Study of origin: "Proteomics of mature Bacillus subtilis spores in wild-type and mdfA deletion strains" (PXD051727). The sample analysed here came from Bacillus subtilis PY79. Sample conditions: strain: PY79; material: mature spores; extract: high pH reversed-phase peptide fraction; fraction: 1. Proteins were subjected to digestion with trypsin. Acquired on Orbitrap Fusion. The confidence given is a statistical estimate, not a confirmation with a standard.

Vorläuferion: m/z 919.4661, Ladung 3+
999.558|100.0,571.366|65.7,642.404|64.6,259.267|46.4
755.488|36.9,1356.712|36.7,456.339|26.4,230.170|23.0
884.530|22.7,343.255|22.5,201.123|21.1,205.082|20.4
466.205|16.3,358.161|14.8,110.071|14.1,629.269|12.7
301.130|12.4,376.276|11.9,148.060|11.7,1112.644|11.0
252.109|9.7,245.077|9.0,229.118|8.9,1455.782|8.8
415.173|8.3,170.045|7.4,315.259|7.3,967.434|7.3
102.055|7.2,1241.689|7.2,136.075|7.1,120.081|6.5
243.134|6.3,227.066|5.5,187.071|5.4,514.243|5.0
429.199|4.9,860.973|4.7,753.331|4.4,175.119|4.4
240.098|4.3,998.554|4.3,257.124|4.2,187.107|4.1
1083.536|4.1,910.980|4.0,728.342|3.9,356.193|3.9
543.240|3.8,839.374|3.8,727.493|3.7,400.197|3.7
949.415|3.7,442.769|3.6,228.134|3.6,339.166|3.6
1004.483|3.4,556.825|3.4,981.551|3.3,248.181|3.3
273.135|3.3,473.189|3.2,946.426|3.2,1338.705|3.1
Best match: [+229.1629]-LIDALEDLEDVQQVYHNVDLGE
Confidence: very high, 99%
Formula: C118[13C]4H191N28[15N]O43 | Monoisotopic mass: 2755.3755 Da | Error: +0.3 ppm | Explained intensity: 81% | Bond coverage: 14 of 21 | Protein match: Probable transcriptional regulatory protein YeeI (yeeI, O31509) | Protein's organism: Bacillus subtilis | Precursor neutral mass: 2755.376 Da | Order taken from the database: Q12-V14, Y15-L20
What each peak is: 102.06 is imm E; 110.07 is imm H; 136.08 is imm Y; 148.06 is y1; 187.07 is y2-H2O; 201.12 is internal ID-CO; 205.08 is y2; 227.07 is internal ED-H2O; 228.13 is internal VQ; 229.12 is internal ID; 230.17 is tag ion; 243.13 is internal LE; 245.08 is internal ED; 252.11 is internal HN; 257.12 is internal QQ; 273.14 is internal YH-CO; 301.13 is internal YH; 315.26 is a1; 343.26 is b1; 356.19 is internal VQQ; 358.16 is internal LED; 400.20 is internal VYH; 415.17 is internal YHN; 429.20 is internal DALE; 456.34 is b2; 466.21 is internal HNVD; 473.19 is internal DLED; 514.24 is internal VYHN; 571.37 is b3; 642.40 is b4; 727.49 is a5; 755.49 is b5; 884.53 is b6; 946.43 is y8; 981.55 is b7-H2O; 999.56 is b7; 1112.64 is b8; 1241.69 is b9; 1338.71 is b10-H2O; 1356.71 is b10; 1455.78 is b11